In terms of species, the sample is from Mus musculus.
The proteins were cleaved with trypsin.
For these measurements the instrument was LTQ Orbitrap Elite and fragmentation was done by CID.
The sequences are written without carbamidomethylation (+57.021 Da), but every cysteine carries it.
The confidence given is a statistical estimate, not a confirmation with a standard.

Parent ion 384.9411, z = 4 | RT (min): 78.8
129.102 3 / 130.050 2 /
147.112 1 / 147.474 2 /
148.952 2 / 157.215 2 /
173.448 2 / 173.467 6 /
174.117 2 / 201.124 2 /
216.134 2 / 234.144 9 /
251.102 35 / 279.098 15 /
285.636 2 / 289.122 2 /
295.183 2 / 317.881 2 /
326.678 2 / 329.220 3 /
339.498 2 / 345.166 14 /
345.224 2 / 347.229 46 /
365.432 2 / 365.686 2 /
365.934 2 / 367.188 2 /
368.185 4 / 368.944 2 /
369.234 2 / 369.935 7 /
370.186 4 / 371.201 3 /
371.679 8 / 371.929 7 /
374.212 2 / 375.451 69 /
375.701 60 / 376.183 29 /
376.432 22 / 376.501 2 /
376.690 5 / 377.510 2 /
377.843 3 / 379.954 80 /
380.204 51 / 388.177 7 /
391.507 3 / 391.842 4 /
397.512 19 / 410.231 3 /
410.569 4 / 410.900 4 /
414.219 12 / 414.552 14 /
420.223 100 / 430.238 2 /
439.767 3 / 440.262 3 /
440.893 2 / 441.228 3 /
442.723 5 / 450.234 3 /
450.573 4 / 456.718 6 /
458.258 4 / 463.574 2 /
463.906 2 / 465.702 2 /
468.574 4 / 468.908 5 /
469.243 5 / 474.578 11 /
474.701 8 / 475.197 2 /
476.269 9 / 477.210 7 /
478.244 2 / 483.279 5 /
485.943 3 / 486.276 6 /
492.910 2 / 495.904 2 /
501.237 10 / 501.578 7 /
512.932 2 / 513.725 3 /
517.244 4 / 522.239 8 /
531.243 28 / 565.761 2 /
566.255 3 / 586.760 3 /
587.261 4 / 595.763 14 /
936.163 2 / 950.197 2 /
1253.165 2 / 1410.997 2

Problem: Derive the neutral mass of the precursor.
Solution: It comes to 1535.735 Da, via (m/z − 1.00728) × 4.

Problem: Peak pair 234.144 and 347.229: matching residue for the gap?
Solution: The match is leucine or isoleucine (L/I): gap 113.085, residue mass 113.084.

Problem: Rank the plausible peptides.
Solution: DYFRDHNIELSK [99%]

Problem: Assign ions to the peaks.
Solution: y1-18 at 129.102 | y1 at 147.112 | y3^2 at 174.117 | y2-18 at 216.134 | y2 at 234.144 | a2 at 251.102 | b2 at 279.098 | y5^2 at 295.183 | y3-18 at 329.220 | y3 at 347.229 | y9^3 at 371.201 | b9^3 at 397.512 | y10^3 at 420.223 | y4-18 at 458.258 | b7-18^2 at 465.702 | y8-18^2 at 469.243 | y11^3 at 474.578 | b7^2 at 474.701 | y4 at 476.269 | y8^2 at 478.244 | b8-18^2 at 522.239 | b8^2 at 531.243 | b9-18^2 at 586.760 | b9-18^2+i at 587.261 | b9^2 at 595.763

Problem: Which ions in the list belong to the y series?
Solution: y1, y2, y3, y4, y5, y8, y9, y10 and y11.